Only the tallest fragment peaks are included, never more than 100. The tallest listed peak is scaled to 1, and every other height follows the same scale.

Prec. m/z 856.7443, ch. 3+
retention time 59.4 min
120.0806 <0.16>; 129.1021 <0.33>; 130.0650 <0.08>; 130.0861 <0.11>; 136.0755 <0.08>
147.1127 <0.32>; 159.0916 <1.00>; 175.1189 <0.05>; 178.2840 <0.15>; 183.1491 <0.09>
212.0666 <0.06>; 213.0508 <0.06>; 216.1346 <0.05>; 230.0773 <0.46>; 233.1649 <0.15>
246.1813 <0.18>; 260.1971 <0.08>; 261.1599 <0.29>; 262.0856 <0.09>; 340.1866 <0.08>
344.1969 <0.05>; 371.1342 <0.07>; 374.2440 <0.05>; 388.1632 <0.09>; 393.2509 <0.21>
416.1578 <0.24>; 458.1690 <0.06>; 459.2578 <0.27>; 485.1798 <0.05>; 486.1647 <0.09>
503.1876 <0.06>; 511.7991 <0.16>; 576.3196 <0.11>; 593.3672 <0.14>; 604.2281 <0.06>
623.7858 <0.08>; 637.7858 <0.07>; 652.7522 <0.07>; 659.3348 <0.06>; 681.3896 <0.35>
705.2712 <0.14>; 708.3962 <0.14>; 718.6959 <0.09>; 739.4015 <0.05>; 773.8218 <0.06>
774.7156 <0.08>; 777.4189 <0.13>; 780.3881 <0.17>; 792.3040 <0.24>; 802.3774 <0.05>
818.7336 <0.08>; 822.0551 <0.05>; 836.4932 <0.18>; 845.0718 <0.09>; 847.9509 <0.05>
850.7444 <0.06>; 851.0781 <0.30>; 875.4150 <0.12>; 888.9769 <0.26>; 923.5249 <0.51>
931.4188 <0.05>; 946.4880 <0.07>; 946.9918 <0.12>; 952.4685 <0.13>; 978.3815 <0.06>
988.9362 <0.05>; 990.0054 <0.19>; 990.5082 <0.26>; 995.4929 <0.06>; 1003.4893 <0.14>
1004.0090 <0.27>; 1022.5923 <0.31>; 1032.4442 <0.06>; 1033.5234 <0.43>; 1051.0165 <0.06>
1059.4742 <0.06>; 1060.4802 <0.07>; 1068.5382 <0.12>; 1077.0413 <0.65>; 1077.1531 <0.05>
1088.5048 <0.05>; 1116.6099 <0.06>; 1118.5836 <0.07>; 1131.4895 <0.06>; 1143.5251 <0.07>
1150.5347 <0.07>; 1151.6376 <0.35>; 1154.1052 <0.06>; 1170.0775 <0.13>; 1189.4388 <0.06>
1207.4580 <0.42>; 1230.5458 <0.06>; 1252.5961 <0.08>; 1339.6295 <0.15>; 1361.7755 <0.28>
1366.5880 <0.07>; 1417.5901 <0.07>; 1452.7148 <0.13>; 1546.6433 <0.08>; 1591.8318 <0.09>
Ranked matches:
1. DNWSSSDGKDDPIEVSKDSIFVK [99%]
Chemical formula: C111H170N28O42 | Calculated monoisotopic mass: 2567.2027 Da | Explained intensity: 70% | Protein: Nuclear pore complex protein Nup133 (NUP133, Q8WUM0) | Protein positions: 1081-1103 | Observed mass: 2567.211 Da | Residues whose order the peaks leave open: D1-N2, G8-K9, S19-I20
Interpreted peaks: {"imm(W)": 159.0916, "y20^2+": 1077.0413, "y8": 923.5249, "b2": 230.0773, "y19^2+": 1033.5234, "b11": 1207.4580, "y10": 1151.6376, "y12^2+": 681.3896, "y1-18": 129.1021, "y1": 147.1127, "y9": 1022.5923, "p-17^3+": 851.0781, "int. IF": 261.1599, "y12": 1361.7755, "y16^2+": 888.9769, "y18^2+ 13C": 990.5082, "b3": 416.1578, "y3": 393.2509, "y18^2+": 990.0054, "y2": 246.1813, "y7": 836.4932, "y21^3+": 780.3881, "imm(F)": 120.0806, "y9^2+": 511.7991, "int. IF-28": 233.1649, "y5": 593.3672, "y6": 708.3962, "y21^2+": 1170.0775, "y20-17^2+": 1068.5382, "y17^2+ 13C": 946.9918, "y1-17": 130.0861, "y10^2+": 576.3196, "b4-17": 486.1647, "a3": 388.1632, "y14": 1591.8318, "b14": 1546.6433, "int. PIE": 340.1866, "y17^2+": 946.4880, "b12^2+": 652.7522, "b13": 1417.5901, "p-18^3+": 850.7444, "b11-18": 1189.4388, "b11^2+": 604.2281, "b4": 503.1876, "b2-17": 213.0508, "b14^2+": 773.8218, "b2-18": 212.0666, "b20^2+": 1088.5048, "b4-18": 485.1798, "int. SK": 216.1346}

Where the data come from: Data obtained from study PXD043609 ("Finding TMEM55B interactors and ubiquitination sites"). Organism: Homo sapiens. The study asks how the lysosomal protein TMEM55B coordinates cellular responses to oxidative stress. GFP-tagged TMEM55B (wild type or the PPXY-motif mutant P66A) was immunoprecipitated from U2OS cells treated with or without sodium arsenite, and the interactors and ubiquitination sites of TMEM55B were identified by mass spectrometry. The sample: strain: U2OS; material: cells; genotype: overexpression of TMEM55B-GFP; extract: GFP immunoprecipitation, gel bands. Proteins were digested with trypsin. Measured on Orbitrap Fusion Lumos (HCD).